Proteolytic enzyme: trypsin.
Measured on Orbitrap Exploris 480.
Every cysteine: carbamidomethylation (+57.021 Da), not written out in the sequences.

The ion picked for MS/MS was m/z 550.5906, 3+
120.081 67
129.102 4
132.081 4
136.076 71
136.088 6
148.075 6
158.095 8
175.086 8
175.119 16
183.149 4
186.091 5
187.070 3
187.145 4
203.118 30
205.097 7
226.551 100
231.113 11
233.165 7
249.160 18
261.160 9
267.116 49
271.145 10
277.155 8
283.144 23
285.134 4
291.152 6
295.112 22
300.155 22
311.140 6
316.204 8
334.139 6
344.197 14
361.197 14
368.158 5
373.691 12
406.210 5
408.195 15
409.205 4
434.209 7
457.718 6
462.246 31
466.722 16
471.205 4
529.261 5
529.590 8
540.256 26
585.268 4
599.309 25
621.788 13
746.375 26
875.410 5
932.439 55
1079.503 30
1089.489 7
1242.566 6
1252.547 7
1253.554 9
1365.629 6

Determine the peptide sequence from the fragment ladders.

Precursor m/z 550.5906 at 3+ works out to 1648.750 Da neutral mass.

y ions in order from the C-terminus, measured from water plus a proton (19.018):
y1 175.119: +156.101 = R
y2 361.197: +186.078 = W
y3 462.246: +101.049 = T
y4 599.309: +137.063 = H
y5 746.375: +147.066 = F
y6 875.410: +129.035 = E
y7 932.439: +57.029 = G
y8 1079.503: +147.064 = F
y9 1242.566: +163.063 = Y
From the end of the y ladder to the whole peptide (MH+): 407.19 = a gap, not read here

From the N-terminus, the b series, with one proton (1.007) as its origin:
b2 295.112: +294.105 = a gap, perhaps F + M(+15.99), or M + Y
b3 408.195: +113.083 = L/I

Combined: (294.105 Da)LYFGEFHTWR. These steps give only the mass of each gap. Read L as L or I.

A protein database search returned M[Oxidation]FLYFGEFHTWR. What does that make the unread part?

M[Oxidation]F weighs 294.104, for the gap of 294.105.
Peptide mass: 1648.750 Da (calculated).

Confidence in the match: 99%
Fragment assignments:
120.081  immonium F
136.076  immonium Y
158.095  y1-17
175.119  y1
187.070  int(GE)
205.097  int(FG)
231.113  b2-64
233.165  int(FL-28)
249.160  int(LY-28)
261.160  int(FL)
267.116  a2
277.155  int(LY)
283.144  int(YF-28)
285.134  int(FH)
291.152  y4-18^2
295.112  b2
300.155  y4^2
311.140  int(YF)
334.139  int(FGE)
344.197  b3-64
361.197  y2
368.158  int(YFG)
373.691  y5^2
408.195  b3
457.718  y7-18^2
462.246  y3
466.722  y7^2
529.261  precursor-64^3
540.256  y8^2
599.309  y4
621.788  y9^2
746.375  y5
875.410  y6
932.439  y7
1079.503  y8
1242.566  y9